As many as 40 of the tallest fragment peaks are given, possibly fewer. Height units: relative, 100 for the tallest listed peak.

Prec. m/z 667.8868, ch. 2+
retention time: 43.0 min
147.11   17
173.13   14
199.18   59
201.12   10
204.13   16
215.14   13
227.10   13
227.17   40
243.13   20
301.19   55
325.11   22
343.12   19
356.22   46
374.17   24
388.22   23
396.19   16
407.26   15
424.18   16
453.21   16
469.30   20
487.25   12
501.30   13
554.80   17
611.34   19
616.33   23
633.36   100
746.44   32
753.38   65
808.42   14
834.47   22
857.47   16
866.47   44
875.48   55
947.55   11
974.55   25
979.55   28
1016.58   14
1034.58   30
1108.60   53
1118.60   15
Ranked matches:
  LLELLHDLSPGK - 0.99
Modified residues: none | Error: -1.1 ppm | Matched intensity: 64% | Bonds covered: 11 of 11 | Measured neutral mass: 1333.759 Da | Stretches of unproven order: none
Marked peaks: 753.38 = y7; 199.18 = a2; 301.19 = y3; 1108.60 = y10; 356.22 = b3; 866.47 = y8; 227.17 = b2; 1034.58 = b9; 979.55 = y9; 388.22 = y4; 616.33 = y6; 834.47 = b7; 243.13 = internal LE; 469.30 = b4; 611.34 = y11^2+; 147.11 = y1; 554.80 = y10^2+; 204.13 = y2; 453.21 = internal HDLS; 173.13 = internal LS-28; 1016.58 = b9-18; 215.14 = internal LE-28; 501.30 = y5; 947.55 = b8; 201.12 = internal LS

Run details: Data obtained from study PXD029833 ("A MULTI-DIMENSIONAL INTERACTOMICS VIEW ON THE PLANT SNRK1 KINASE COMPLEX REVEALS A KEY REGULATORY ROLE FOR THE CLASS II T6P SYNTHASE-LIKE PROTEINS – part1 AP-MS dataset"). Organism(s): Arabidopsis thaliana. Digested with trypsin.